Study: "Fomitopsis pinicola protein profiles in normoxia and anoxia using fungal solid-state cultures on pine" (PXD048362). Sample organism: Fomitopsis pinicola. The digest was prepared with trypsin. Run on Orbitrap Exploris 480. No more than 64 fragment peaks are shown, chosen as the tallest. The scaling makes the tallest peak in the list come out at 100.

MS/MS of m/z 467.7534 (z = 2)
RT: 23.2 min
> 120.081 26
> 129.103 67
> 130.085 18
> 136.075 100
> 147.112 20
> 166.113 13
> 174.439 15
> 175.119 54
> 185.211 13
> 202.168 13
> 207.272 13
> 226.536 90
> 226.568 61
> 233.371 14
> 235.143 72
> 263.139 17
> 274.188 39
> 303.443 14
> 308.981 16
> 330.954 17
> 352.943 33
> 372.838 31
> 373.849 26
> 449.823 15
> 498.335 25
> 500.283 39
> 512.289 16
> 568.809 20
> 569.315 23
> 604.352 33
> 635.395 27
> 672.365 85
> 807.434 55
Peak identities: 175.119 is y1 +R; 274.188 is y2 +V; 500.283 is y4 +PE; 672.365 is y6 +TA; 263.139 is b2 +VY; 235.143 is a2; 136.075 is imm. Y
Sequence: VYTAPEVR
Reliability: highly likely
PTMs: none
Formula: C42H67N11O13
Error: +0.3 ppm
Intensity explained: 36%
Bond coverage: 4 of 7
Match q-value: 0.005
Observed mass: 933.492 Da